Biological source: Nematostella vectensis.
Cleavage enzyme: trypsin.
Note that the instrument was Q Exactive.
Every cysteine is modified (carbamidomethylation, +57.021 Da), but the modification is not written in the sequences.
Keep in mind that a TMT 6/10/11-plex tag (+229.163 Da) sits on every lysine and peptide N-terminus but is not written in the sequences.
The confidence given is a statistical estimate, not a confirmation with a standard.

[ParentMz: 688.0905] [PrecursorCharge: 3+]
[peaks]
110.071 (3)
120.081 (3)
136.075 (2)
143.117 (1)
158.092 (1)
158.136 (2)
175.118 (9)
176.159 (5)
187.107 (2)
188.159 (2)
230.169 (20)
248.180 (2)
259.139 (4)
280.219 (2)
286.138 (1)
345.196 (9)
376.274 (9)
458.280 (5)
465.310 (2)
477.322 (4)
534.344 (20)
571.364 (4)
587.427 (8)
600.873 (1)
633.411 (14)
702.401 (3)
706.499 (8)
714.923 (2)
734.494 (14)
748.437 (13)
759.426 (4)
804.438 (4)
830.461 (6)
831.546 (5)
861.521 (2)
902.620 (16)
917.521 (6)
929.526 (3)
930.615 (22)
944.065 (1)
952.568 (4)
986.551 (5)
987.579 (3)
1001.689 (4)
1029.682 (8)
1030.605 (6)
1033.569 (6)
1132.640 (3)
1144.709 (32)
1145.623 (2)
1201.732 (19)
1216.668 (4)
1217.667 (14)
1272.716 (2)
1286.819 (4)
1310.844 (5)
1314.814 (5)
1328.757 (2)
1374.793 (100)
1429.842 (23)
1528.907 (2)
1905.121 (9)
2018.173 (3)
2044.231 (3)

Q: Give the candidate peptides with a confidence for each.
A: KFPVVN(deam)GIDVGTK
Certainty: secure
Runners-up: n/a

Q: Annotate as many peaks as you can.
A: 120.081 is imm(F), 230.169 is whole tag, 286.138 is internal N(deam)GI, 376.274 is y1, 477.322 is y2, 534.344 is y3, 587.427 is b1, 633.411 is y4, 706.499 is a2, 734.494 is b2, 748.437 is y5, 831.546 is b3, 861.521 is y6, 902.620 is a4, 930.615 is b4, 1001.689 is a5, 1029.682 is b5, 1033.569 is y8, 1132.640 is y9, 1144.709 is b6, 1201.732 is b7, 1286.819 is a8, 1314.814 is b8, 1328.757 is y11, 1429.842 is b9, 1528.907 is b10